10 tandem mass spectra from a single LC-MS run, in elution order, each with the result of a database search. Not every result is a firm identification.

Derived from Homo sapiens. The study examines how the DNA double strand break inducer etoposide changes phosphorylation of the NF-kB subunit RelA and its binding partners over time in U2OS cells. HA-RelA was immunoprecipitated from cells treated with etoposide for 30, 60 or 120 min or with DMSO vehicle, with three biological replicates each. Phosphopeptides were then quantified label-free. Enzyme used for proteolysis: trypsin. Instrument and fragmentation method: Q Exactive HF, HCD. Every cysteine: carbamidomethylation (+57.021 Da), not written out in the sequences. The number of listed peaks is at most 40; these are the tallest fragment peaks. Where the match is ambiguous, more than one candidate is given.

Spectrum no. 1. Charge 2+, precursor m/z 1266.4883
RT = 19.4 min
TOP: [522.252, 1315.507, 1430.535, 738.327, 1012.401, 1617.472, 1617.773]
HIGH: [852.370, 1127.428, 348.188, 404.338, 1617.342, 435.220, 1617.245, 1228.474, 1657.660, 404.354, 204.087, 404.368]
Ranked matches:
1. GGGAGGNSDSDNLDSTDCNSESSSGGK [90%]
Fragment matches: 522.252 y6+, 1315.507 y13+, 1430.535 y14+, 738.327 y8+, 1012.401 y10+, 852.370 y9+, 1127.428 y11+, 348.188 y4+, 435.220 y5+, 1228.474 y12+, 1657.660 y16+

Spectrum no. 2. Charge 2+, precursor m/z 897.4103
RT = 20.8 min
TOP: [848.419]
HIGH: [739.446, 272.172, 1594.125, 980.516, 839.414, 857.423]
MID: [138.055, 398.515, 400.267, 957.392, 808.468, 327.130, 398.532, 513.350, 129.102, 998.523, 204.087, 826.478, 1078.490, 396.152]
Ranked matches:
1. [-17.0265]-QQSSSSKGDS[+79.9663]PELKPR [65%]
2. [-17.0265]-QQSS[+79.9663]SSKGDSPELKPR [10%]
3. [-17.0265]-QQSSSS[+79.9663]KGDSPELKPR [5%]
Fragment matches for the first candidate: 848.419 precursor-H3PO4++, 739.446 y6+, 272.172 y2+, 980.516 y9-H3PO4+, 400.267 y3+, 957.392 b10-H3PO4+, 808.468 y7-H3PO4+, 327.130 b3+, 513.350 y4+, 1078.490 y9+, 396.152 b4-H2O+

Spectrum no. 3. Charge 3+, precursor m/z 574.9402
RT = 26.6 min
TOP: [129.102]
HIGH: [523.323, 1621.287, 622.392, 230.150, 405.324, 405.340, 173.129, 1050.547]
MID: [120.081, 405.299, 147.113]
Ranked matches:
1. KTVDMES[+79.9663]TEVFTKK [70%]
2. KTVDMEST[+79.9663]EVFTKK [20%]
Fragment matches for the first candidate: 129.102 y1-H2O+, 523.323 y4+, 622.392 y5+, 230.150 b2+, 1050.547 y9-H3PO4+, 120.081 immonium F, 147.113 y1+

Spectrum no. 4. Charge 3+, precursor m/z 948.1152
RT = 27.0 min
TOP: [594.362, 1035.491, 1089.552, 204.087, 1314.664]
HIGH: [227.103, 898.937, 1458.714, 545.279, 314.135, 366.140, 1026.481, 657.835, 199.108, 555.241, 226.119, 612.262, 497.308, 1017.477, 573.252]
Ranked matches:
1. SLPESTSAPASGPSDGSPQPCTHPPGPVK [60%]
Fragment matches: 594.362 y6+, 1035.491 y21++, 1089.552 y10+, 1314.664 y12+, 227.103 internal-PE, 1458.714 y14+, 545.279 y10++, 314.135 internal-PES, 1026.481 y21-H2O++, 657.835 y12++, 199.108 internal-PE-CO, 226.119 internal-PQ, 497.308 y5+, 573.252 internal-PESTSA

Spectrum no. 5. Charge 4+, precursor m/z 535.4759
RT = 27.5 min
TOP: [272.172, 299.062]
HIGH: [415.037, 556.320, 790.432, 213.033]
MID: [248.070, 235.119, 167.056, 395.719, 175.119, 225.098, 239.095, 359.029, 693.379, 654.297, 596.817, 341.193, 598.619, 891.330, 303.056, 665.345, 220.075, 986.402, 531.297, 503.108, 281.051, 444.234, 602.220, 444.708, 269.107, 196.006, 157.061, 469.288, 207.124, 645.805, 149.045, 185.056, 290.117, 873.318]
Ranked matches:
1. SCDDFSHMGTLPHSKS[+79.9663]PR [99%]
Fragment matches: 272.172 y2+, 556.320 y5-H3PO4+, 790.432 y7-H3PO4+, 248.070 b2+, 235.119 internal-PH, 395.719 y7-H3PO4++, 175.119 y1+, 225.098 internal-SH, 693.379 y6-H3PO4+, 654.297 y5+, 596.817 y11-H3PO4++, 341.193 y3-H3PO4+, 665.345 y12-H3PO4++, 220.075 a2+, 531.297 y10-H3PO4++, 444.708 y7++, 269.107 internal-HM, 469.288 y4-H3PO4+, 207.124 internal-PH-CO, 645.805 y11++, 290.117 internal-MGT

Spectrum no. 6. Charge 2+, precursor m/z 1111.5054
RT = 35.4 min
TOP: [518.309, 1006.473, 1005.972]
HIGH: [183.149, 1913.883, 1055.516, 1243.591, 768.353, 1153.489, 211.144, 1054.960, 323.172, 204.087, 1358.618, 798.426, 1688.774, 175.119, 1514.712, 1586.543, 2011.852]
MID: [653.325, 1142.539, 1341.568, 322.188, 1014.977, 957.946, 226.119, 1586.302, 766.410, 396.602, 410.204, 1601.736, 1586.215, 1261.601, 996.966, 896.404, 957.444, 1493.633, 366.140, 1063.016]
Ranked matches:
1. LPPQSSGVDTSPCPNS[+79.9663]PVFR [99%]
Fragment matches: 518.309 y4+, 1006.473 y19-H3PO4++ 13C, 1005.972 y19-H3PO4++, 183.149 a2+, 1913.883 y18-H3PO4+, 1055.516 y9-H3PO4+, 1243.591 y11-H3PO4+, 1153.489 y9+, 211.144 b2+, 1054.960 y19++, 323.172 internal-PPQ, 1358.618 y12-H3PO4+, 798.426 y7-H3PO4+, 1688.774 y16-H3PO4+, 175.119 y1+, 1514.712 y14-H3PO4+, 2011.852 y18+, 1142.539 y10-H3PO4+, 1341.568 y11+, 322.188 y2+, 957.946 y18-H3PO4++ 13C, 226.119 internal-PQ, 766.410 b8+, 410.204 internal-PPQS, 1601.736 y15-H3PO4+, 896.404 y7+, 957.444 y18-H3PO4++

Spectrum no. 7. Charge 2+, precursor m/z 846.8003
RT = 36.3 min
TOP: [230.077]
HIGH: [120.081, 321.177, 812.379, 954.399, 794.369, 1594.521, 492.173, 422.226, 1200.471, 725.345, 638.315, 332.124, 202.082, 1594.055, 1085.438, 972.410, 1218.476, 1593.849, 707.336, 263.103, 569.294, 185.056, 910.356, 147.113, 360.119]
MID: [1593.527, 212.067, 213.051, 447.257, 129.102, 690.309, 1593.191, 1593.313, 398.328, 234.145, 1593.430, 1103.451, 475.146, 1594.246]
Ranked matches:
1. DNFDMCSSS[+79.9663]FTSSK [90%]
2. DNFDMCSS[+79.9663]SFTSSK [5%]
Fragment matches for the first candidate: 230.077 b2+, 120.081 immonium F, 321.177 y3+, 812.379 y8-H3PO4+, 492.173 b4+, 422.226 y4+, 725.345 y7-H3PO4+, 638.315 y6-H3PO4+, 202.082 a2+, 972.410 y9-H3PO4+, 1218.476 y11-H3PO4+, 263.103 internal-FD, 569.294 y5+, 910.356 y8+, 147.113 y1+, 360.119 b3-NH3+, 212.067 b2-H2O+, 213.051 b2-NH3+, 129.102 y1-H2O+, 234.145 y2+, 1103.451 y10-H3PO4+, 475.146 b4-NH3+

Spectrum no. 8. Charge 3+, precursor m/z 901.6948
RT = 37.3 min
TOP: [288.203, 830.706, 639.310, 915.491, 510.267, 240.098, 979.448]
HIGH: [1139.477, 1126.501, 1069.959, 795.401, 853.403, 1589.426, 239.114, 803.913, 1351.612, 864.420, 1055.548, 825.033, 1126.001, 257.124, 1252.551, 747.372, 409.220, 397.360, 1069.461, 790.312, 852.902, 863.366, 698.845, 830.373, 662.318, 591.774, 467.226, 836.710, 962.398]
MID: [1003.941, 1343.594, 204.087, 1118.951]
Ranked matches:
1. QQIDELRDS[+79.9663]DSVCDS[+79.9663]GVETSFR [80%]
2. QQIDELRDSDS[+79.9663]VCDS[+79.9663]GVETSFR [10%]
Fragment matches for the first candidate: 639.310 y5+, 510.267 y4+, 240.098 b2-NH3+, 979.448 y9-H3PO4+, 1139.477 y10-H3PO4+, 795.401 y7+, 239.114 b2-H2O+, 864.420 y8-H3PO4+, 257.124 b2+, 409.220 y3+, 591.774 b10-H3PO4++, 467.226 b4-H2O+, 962.398 y8+

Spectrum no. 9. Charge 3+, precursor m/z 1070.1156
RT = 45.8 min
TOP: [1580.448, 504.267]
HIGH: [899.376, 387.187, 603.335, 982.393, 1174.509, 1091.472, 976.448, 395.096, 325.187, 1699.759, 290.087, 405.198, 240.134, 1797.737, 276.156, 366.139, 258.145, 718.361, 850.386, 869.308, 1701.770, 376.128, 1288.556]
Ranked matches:
1. CNTFSDSGILGCVPINSNT[+79.9663]DEEDVVEEK [70%]
2. CNTFSDSGILGCVPINS[+79.9663]NTDEEDVVEEK [20%]
Fragment matches for the first candidate: 504.267 y4+, 899.376 y15++, 387.187 y3-H2O+, 603.335 y5+, 982.393 b9+, 1174.509 y10-H3PO4+, 1091.472 y9+, 976.448 y8+, 325.187 internal-PIN, 1699.759 y15-H3PO4+, 405.198 y3+, 1797.737 y15+, 276.156 y2+, 258.145 y2-H2O+, 718.361 y6+, 850.386 y15-H3PO4++, 869.308 b8+, 376.128 b3+, 1288.556 y11-H3PO4+

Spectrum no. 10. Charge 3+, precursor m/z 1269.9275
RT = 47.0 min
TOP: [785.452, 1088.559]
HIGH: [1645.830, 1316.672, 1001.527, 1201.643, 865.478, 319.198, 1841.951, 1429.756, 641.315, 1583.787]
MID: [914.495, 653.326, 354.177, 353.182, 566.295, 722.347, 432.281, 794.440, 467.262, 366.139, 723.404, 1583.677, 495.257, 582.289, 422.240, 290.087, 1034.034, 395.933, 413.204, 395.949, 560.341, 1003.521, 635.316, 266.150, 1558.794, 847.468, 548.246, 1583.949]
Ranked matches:
1. LVSPPASAAASS[+79.9663]PSSS[+79.9663]PSPQPVSELDLSSEPQQLTAK [20%]
2. LVSPPASAAASS[+79.9663]PSSSPS[+79.9663]PQPVSELDLSSEPQQLTAK [20%]
3. LVSPPASAAASSPSSS[+79.9663]PS[+79.9663]PQPVSELDLSSEPQQLTAK [15%]
4. LVSPPASAAASSPSS[+79.9663]S[+79.9663]PSPQPVSELDLSSEPQQLTAK [5%]
Fragment matches for the first candidate: 785.452 y7+, 1088.559 y10+, 1645.830 y15+, 1316.672 y12+, 1001.527 y9+, 1201.643 y11+, 865.478 b10+, 319.198 y3+, 1841.951 y17+, 1429.756 y13+, 641.315 internal-PVSELD, 914.495 y8+, 354.177 internal-PQQ, 353.182 internal-SPPA, 432.281 y4+, 794.440 b9+, 467.262 internal-PQQL, 723.404 b8+, 495.257 internal-PPASAA, 422.240 internal-PQPV, 1034.034 y19++, 413.204 internal-PVSE, 560.341 y5+, 266.150 internal-PPA, 1558.794 y14+, 847.468 b10-H2O+